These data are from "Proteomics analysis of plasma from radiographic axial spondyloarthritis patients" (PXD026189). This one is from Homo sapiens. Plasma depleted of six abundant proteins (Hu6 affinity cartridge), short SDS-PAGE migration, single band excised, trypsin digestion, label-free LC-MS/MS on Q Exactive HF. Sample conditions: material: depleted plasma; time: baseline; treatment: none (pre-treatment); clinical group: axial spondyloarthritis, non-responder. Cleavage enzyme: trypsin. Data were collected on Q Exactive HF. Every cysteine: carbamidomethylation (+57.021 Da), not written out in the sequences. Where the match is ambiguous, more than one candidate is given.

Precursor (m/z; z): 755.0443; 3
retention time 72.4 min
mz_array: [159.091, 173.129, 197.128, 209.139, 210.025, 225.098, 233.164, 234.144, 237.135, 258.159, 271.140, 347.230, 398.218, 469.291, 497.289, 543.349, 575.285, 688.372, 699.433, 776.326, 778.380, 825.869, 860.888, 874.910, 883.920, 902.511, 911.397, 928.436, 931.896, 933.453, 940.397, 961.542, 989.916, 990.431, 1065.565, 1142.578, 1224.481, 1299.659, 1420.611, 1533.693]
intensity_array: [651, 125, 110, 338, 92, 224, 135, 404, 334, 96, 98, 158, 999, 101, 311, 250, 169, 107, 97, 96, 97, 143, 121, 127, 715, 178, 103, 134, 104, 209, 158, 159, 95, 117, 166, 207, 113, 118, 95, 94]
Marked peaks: 234.144 y2 +SK | 347.230 y3 +I | 543.349 y5 +PV | 699.433 y7 +GV | 961.542 y9 +FD | 883.920 y16²⁺ | 933.453 y17²⁺ +V | 398.218 b3 +FLH | 497.289 b4 +V | 860.888 b15²⁺ | 874.910 y16-H2O²⁺ | 233.164 a2 | 469.291 a4 | 197.128 int. VP | 209.139 int. HV-CO | 237.135 int. HV
Peptide: FLHVPDTFEGHFDGVPVISK, carrying a sodium ion in place of a proton (+21.982 Da) at an undetermined site (40%)
Neutral mass: 2262.111 Da